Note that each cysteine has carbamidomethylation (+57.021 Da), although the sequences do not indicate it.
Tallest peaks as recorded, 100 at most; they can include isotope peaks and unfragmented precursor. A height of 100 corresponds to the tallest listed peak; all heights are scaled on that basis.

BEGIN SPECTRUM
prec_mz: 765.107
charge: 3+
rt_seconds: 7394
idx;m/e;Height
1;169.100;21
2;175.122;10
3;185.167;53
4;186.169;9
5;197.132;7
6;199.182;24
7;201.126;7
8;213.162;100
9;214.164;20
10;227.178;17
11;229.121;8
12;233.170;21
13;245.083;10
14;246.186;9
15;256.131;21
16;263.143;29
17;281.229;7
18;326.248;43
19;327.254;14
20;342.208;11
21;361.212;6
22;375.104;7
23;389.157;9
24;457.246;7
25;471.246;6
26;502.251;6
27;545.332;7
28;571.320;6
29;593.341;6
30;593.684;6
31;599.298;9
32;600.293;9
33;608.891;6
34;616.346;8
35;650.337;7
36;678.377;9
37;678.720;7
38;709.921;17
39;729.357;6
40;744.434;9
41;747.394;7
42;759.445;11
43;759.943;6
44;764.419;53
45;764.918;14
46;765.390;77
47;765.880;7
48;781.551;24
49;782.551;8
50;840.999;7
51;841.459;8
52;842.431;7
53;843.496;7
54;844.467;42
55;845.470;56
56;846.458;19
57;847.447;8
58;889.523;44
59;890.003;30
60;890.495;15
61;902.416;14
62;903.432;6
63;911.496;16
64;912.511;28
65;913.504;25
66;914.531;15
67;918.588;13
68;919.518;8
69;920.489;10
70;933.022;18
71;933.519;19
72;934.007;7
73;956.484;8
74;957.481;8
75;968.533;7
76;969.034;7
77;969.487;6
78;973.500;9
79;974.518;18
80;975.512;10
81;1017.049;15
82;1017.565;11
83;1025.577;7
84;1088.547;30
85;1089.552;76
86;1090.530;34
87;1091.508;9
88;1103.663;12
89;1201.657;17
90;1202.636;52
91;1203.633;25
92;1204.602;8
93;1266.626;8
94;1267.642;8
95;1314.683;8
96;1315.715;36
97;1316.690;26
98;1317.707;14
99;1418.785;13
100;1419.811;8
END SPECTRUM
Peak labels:
175.122,y1+ +R
918.588,y8+
1103.663,y10+ +GQ
608.891,y11++ +L
1418.785,y13+ +SD
709.921,y13++
759.445,y14++ +V
933.022,y17++ +SPY
968.533,y18++ +A
1017.049,y19++ +P
678.377,y19+++
911.496,b17++
342.208,y3-NH3+
233.170,a2+
759.943,y14++ 13C
933.519,y17++ 13C
969.034,y18++ 13C
Peptide call: FLPASPYVSDLGQHPVLLALR
Probability: 0.90
Molecular formula: C108H169N27O28
Backbone bonds with an ion: 10 of 20
Measured neutral mass: 2292.299 Da
Stretches of unproven order: F1-L2, S5-Y7, S9-D10, G12-Q13, H14-L17, L18-L20

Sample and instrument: The material is from Homo sapiens. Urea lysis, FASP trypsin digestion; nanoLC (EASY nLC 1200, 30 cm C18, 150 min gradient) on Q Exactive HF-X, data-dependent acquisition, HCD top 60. Conditions of this sample: strain: HK-2; material: cells. The digesting enzyme was trypsin. Precursor fragmentation: HCD.